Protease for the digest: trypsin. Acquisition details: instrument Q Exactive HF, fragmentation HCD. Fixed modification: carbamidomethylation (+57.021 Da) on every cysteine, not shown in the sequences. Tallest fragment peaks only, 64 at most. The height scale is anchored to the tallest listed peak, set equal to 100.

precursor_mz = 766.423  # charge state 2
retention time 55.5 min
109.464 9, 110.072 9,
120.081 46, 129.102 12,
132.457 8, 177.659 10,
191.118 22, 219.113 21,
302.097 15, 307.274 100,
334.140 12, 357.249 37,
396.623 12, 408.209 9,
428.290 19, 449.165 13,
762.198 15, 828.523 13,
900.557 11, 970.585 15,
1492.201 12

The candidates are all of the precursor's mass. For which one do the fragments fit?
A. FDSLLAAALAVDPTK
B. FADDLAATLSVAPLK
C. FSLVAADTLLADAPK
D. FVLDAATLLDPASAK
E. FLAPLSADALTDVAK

Candidate B.

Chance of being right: 0.99
Peak labels: 357.25 is y(3), 428.29 is y(4), 828.52 is y(8), 970.59 is y(10), 219.11 is b(2), 334.14 is b(3), 449.17 is b(4), 129.10 is y(1)-18, 191.12 is a(2), 302.10 is int ADD, 120.08 is immonium F